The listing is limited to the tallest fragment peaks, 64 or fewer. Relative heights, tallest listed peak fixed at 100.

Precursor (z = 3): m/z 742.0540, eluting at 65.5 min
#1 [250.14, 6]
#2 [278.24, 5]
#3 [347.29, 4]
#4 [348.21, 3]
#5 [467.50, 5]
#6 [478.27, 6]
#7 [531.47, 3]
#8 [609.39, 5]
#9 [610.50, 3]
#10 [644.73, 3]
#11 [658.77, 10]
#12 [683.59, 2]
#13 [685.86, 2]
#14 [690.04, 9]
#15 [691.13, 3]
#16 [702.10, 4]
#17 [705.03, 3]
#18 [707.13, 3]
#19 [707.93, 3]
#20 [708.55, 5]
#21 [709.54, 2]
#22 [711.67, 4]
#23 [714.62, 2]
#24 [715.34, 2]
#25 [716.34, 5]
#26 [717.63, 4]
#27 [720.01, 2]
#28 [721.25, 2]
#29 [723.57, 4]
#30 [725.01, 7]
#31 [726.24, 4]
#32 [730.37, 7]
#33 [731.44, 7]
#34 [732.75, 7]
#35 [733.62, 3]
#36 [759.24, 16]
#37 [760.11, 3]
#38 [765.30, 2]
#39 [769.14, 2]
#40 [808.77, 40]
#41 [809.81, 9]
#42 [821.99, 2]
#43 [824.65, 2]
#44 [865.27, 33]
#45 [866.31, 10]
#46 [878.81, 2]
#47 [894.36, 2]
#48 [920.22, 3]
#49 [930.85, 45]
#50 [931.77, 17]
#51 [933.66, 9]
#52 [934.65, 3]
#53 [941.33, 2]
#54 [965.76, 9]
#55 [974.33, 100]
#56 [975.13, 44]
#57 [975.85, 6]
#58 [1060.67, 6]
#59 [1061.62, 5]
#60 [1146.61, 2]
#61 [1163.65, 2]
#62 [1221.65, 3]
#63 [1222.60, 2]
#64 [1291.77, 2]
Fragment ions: 723.57 = y7; 933.66 = y9; 467.50 = y9(2+); 531.47 = y10(2+); 644.73 = y12(2+); 702.10 = y13(2+); 759.24 = y14(2+); 808.77 = y15(2+); 865.27 = y16(2+); 930.85 = y17(2+); 974.33 = y18(2+); 278.24 = b2; 609.39 = b5; 708.55 = b6; 1163.65 = b10; 1291.77 = b11; 347.29 = b3-H2O; 478.27 = b4-H2O; 250.14 = a2; 610.50 = b5 isotope; 709.54 = b6 isotope; 934.65 = y9 isotope
Candidate: NYSMIVNN[+0.9840]LLKPISVESSSK, 80%; NYSMIVN[+0.9840]NLLKPISVESSSK, 15%
Precursor neutral mass: 2223.140 Da

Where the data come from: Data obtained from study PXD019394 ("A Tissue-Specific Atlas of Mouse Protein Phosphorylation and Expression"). Biological source: Mus musculus. Digestion enzyme: trypsin. These are CID spectra acquired on LTQ Orbitrap. The fragment scans are low resolution (about ±0.5 m/z).